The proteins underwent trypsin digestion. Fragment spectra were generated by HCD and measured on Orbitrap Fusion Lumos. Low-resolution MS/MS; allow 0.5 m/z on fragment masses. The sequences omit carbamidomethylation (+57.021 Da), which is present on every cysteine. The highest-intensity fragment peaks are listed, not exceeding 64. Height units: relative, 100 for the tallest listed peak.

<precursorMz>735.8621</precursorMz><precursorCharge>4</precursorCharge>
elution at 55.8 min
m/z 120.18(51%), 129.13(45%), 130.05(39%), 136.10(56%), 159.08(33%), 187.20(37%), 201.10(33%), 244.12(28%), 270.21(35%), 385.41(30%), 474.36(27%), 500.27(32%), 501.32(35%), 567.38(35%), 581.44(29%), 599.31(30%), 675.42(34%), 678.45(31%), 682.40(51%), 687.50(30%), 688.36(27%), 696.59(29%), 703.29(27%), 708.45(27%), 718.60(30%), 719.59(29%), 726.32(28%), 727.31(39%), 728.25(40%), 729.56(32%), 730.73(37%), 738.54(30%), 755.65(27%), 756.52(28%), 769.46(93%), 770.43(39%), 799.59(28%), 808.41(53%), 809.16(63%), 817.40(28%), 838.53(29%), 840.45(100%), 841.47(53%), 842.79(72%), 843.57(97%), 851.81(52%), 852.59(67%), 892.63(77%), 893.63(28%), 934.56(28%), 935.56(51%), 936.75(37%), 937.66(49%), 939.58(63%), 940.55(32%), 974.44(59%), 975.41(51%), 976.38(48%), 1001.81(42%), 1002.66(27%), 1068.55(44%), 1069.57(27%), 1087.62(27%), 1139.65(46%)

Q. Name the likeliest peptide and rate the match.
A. SASSEHPAAHPLSTLESVAEVASDYTKR (almost certain)

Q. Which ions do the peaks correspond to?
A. 840.45: y7, 769.46: y6, 939.58: y8, 136.10: imm(Y), 808.41: b16^2+, 841.47: y7 isotope, 851.81: b17^2+, 682.40: y5, 1139.65: y10, 1068.55: y9, 1001.81: b20^2+, 770.43: y6 isotope, 567.38: y4, 159.08: b2, 940.55: y8 isotope, 599.31: b6, 385.41: y6^2+, 687.50: b14^2+, 838.53: b9, 799.59: b16-H2O^2+, 1069.57: y9 isotope, 1087.62: y20^2+

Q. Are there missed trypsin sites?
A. 1; cleavage was missed after K27.

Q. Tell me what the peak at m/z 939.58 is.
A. m/z 939.58 is y8: the last 8 residues (VASDYTKR), charge 1+.

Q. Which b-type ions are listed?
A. b2, b6, b9, b14, b16, b17 and b20.

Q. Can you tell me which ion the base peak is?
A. The ion at m/z 840.45 is y7, corresponding to the last 7 residues (ASDYTKR), charge 1+.